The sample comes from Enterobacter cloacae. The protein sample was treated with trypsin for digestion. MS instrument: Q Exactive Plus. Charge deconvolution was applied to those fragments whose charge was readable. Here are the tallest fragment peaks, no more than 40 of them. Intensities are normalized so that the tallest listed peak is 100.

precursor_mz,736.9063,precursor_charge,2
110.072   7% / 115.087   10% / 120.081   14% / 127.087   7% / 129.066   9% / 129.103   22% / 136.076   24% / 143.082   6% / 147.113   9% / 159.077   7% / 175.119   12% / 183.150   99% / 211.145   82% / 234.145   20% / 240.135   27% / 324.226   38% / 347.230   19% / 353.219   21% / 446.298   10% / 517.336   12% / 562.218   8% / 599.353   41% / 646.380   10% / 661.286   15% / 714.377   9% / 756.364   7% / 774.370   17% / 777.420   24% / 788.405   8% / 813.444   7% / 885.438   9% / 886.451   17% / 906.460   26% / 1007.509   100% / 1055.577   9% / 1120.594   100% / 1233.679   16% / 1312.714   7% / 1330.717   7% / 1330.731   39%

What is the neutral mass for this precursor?
Neutral mass = 2 × (m/z − 1.00728) = 1471.798 Da.

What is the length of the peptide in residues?
Its length is 14 residues.

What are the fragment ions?
147.113 y1; 234.145 y2; 347.230 y3; 446.298 y4; 517.336 y5; 646.380 y6; 777.420 y7; 906.460 y8; 1007.509 y9; 1120.594 y10; 1233.679 y11; 1330.731 y12; 143.082 b2; 240.135 b3; 353.219 b4; 129.103 y1-H2O; 1312.714 y12-H2O; 115.087 a2; 183.150 internal PI-CO; 211.145 internal PI; 324.226 internal PII

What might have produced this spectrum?
1) AAPIITEMEAVISK | 0.99

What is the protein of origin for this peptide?
Transcriptional regulator SlyA (slyA, A0A7H8UHM2), residues 98 to 111.

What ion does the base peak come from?
Assignment for m/z 1120.594: y10, i.e. the last 10 residues (ITEMEAVISK), charge 1+.

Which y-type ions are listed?
y1, y2, y3, y4, y5, y6, y7, y8, y9, y10, y11 and y12.